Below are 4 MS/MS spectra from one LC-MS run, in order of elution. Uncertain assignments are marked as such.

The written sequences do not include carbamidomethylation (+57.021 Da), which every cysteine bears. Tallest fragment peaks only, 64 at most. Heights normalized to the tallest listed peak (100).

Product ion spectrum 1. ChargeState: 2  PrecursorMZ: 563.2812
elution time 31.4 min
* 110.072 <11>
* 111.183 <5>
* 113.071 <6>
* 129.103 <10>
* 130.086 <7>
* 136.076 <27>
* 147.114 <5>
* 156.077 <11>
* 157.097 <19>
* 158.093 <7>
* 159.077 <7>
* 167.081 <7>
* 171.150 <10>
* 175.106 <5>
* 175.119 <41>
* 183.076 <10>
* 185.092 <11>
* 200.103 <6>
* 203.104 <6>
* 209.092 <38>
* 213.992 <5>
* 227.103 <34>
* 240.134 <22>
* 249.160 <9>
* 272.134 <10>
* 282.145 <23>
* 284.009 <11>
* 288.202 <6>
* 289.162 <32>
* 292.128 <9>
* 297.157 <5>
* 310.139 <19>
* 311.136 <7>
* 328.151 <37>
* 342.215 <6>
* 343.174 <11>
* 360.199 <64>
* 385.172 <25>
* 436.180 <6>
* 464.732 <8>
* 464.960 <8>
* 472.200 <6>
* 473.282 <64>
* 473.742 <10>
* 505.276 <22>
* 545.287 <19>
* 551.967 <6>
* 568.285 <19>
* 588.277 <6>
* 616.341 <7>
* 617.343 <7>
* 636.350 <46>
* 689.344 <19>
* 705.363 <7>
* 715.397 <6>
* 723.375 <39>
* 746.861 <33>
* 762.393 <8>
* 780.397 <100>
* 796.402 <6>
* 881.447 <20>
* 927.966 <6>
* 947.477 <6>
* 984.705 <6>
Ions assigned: 175.12 [y1 +R], 289.16 [y2 +N], 360.20 [y3 +A], 473.28 [y4 +I], 636.35 [y5 +Y], 723.38 [y6 +S], 780.40 [y7 +G], 881.45 [y8 +T], 158.09 [y1-NH3], 272.13 [y2-NH3], 343.17 [y3-NH3], 705.36 [y6-H2O], 762.39 [y7-H2O], 227.10 [b2-H2O], 328.15 [b3-H2O], 385.17 [b4-H2O], 472.20 [b5-H2O], 159.08 [int(TG)], 175.11 [int(TT-CO)], 185.09 [int(TT-H2O)], 203.10 [int(TT)], 136.08 [immonium Y]
Call: [Acetyl]-TTTGSYIANR
Match confidence: 0.99
Other contenders: none
Elemental formula: C47H76N14O18
Matched intensity: 57%
Bonds covered: 8 of 9
Residues whose order the peaks leave open: T1-T2

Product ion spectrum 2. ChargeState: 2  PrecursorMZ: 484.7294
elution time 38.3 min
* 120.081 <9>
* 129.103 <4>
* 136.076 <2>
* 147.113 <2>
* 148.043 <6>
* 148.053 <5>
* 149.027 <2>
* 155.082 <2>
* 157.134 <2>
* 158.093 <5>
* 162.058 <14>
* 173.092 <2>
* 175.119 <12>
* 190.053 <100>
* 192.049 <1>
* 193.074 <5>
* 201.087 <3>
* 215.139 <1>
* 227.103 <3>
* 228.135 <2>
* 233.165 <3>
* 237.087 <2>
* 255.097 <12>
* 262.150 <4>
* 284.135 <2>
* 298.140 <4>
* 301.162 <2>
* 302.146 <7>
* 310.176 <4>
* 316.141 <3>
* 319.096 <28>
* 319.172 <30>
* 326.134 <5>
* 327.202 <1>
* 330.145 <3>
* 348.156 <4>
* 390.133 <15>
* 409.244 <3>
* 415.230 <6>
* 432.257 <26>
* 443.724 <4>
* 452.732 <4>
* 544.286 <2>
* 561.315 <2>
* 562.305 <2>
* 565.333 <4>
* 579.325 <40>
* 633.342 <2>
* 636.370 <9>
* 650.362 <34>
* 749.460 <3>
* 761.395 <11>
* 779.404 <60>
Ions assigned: 175.12 [y1 +R], 262.15 [y2 +S], 319.17 [y3 +G], 432.26 [y4 +L], 579.33 [y5 +F], 650.36 [y6 +A], 779.40 [y7 +E], 190.05 [b1 +[Acetyl]-M[Oxidation]], 319.10 [b2 +E], 390.13 [b3 +A], 158.09 [y1-NH3], 301.16 [y3-H2O], 302.15 [y3-NH3], 415.23 [y4-NH3], 561.32 [y5-H2O], 633.34 [y6-NH3], 761.40 [y7-H2O], 255.10 [b2-CH4SO], 326.13 [b3-CH4SO], 162.06 [a1], 452.73 [p-CH4SO 2+], 173.09 [int(EA-CO)], 201.09 [int(EA)], 330.15 [int(EAF-H2O)], 348.16 [int(EAF)], 120.08 [immonium F]
Call: [Acetyl]-M[Oxidation]EAFLGSR
Match confidence: 0.99
Other contenders: none
Elemental formula: C41H65N11O14S
Matched intensity: 84%
Bonds covered: 7 of 7
Residues whose order the peaks leave open: none

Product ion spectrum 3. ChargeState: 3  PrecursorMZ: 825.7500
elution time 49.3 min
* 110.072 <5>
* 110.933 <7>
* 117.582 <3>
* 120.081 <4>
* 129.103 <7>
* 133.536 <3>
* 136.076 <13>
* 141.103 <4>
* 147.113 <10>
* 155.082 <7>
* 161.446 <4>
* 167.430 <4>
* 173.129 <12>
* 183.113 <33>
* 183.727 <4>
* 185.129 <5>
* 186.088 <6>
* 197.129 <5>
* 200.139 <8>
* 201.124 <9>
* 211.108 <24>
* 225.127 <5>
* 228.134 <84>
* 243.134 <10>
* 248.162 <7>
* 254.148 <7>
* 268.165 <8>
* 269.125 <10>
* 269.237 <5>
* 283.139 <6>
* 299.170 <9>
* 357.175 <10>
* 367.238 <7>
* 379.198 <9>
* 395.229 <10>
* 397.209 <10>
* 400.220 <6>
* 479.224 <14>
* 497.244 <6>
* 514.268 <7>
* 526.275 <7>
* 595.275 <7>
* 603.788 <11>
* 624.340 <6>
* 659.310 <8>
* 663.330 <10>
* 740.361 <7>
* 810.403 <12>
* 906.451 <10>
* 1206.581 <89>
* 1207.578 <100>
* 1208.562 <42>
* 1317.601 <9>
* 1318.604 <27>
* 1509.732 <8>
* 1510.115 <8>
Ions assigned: 147.11 [y1 +K], 248.16 [y2 +T], 395.23 [y3 +F], 526.28 [y4 +M], 663.33 [y5 +H], 810.40 [y6 +F], 1206.58 [y10], 603.79 [y10 2+], 228.13 [b2 +LN], 299.17 [b3 +A], 400.22 [b4 +T], 514.27 [b5 +N], 129.10 [y1-H2O], 595.28 [y10-NH3 2+], 1317.60 [y11-H2O], 1318.60 [y11-NH3], 659.31 [y11-H2O 2+], 211.11 [b2-NH3], 497.24 [b5-NH3], 200.14 [a2], 155.08 [int(PG)], 173.13 [int(TV-CO)], 183.11 [int(TV-H2O)], 185.13 [int(LA)], 186.09 [int(NA)], 201.12 [int(TV)], 243.13 [int(IE)], 283.14 [int(PGQ)], 357.18 [int(NIE)], 110.07 [immonium H], 120.08 [immonium F], 1207.58 [y10 isotope]
Call: LNATNIELATVQ[Deamidated]PGQNFHMFTK
Match confidence: 0.45
Other contenders: LNATN[Deamidated]IELATVQPGQNFHMFTK (prob. 0.20); LNATNIELATVQPGQN[Deamidated]FHMFTK (prob. 0.20); LNATNIELATVQPGQ[Deamidated]NFHMFTK (prob. 0.10)
Same sequence; the site is what is uncertain.

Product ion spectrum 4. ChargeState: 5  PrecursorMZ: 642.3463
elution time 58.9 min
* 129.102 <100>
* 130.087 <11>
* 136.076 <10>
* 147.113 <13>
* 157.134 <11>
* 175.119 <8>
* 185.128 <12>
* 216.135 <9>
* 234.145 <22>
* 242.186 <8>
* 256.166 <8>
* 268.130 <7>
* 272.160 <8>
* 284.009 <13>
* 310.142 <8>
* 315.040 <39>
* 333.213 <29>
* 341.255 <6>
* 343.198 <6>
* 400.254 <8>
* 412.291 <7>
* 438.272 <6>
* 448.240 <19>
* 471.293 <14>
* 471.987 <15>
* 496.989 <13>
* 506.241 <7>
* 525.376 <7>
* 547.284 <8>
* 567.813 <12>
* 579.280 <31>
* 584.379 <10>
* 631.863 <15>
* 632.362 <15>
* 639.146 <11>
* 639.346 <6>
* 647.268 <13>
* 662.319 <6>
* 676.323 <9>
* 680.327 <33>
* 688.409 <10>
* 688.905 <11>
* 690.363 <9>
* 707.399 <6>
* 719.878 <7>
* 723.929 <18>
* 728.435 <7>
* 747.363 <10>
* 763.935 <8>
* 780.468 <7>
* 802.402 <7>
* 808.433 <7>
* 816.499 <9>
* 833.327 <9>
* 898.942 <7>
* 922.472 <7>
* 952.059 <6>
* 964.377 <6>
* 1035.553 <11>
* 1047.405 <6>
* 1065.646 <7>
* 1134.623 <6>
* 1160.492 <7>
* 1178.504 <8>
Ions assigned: 147.11 [y1 +K], 234.15 [y2 +S], 333.21 [y3 +V], 448.24 [y4 +D], 579.28 [y5 +M], 680.33 [y6 +T], 808.43 [y7 +K], 922.47 [y8 +N], 1035.55 [y9 +L], 1134.62 [y10 +V], 567.81 [y10 2+], 631.86 [y11 2+ +K], 688.41 [y12 2+ +I], 723.93 [y13 2+ +A], 780.47 [y14 2+ +L], 647.27 [b5], 833.33 [b7 +GE], 964.38 [b8 +M], 1178.50 [b10 +TL], 129.10 [y1-H2O], 130.09 [y1-NH3], 216.14 [y2-H2O], 662.32 [y6-H2O], 1047.41 [b9-H2O], 1160.49 [b10-H2O], 157.13 [int(AL-CO)], 185.13 [int(AL)], 242.19 [int(LK)], 256.17 [int(ALA)], 272.16 [int(SAL)], 341.26 [int(IKV)], 343.20 [int(SALA)], 400.25 [int(LKSA)], 412.29 [int(AIKV)], 136.08 [immonium Y], 632.36 [y11 2+ isotope], 688.91 [y12 2+ isotope]
Call: [Gln->pyro-Glu]-QDYKEGEMTLKSALALAIKVLNKTMDVSK
Match confidence: 0.99
Other contenders: none
Elemental formula: C141H239N35O45S2
Matched intensity: 67%
Bonds covered: 18 of 28
Residues whose order the peaks leave open: Q1-E5, G6-E7, T9-L10, K11-A15

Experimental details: The biological material was derived from Homo sapiens. The peptides come from proteins digested with trypsin. Fragmentation method: HCD.